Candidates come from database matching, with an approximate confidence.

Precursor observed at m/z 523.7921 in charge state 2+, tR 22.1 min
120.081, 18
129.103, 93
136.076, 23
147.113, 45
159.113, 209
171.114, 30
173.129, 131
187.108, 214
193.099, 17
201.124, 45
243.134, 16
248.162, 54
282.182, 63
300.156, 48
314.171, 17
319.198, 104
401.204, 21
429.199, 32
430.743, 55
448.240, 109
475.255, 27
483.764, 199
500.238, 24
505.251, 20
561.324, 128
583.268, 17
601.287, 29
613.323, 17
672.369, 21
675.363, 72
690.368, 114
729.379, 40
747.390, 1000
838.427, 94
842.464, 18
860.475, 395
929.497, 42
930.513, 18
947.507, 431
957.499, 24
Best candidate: VSIGEIEATK [99%]
PTMs: none
Theoretical neutral mass: 1045.5655 Da
Precursor error: +3.9 ppm
Observed mass: 1045.570 Da
Peak identities:
747.390 y7
947.507 y9
860.475 y8
187.108 b2
159.113 a2
173.129 internal-SI-CO
561.324 y5
690.368 y6
448.240 y4
319.198 y3
129.103 y1-H2O
282.182 b3-H2O
430.743 y8²⁺
248.162 y2
300.156 internal-IGE
147.113 y1
201.124 internal-SI
929.497 y9-H2O
729.379 y7-H2O
429.199 internal-GEIE
171.114 internal-IG
842.464 y8-H2O
314.171 internal-IEA
243.134 internal-EI

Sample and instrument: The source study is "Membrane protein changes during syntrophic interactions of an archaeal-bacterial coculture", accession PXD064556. Species listed for the study: Nitratidesulfovibrio vulgaris str. Hildenborough and Methanococcus maripaludis S2. Sample details: treatment: monoculture; material: whole cells; medium: CCMA medium, anaerobic, 37 °C; time: stationary phase. Proteolytic enzyme: trypsin. The instrument was Orbitrap Exploris 480, and the fragmentation method was HCD.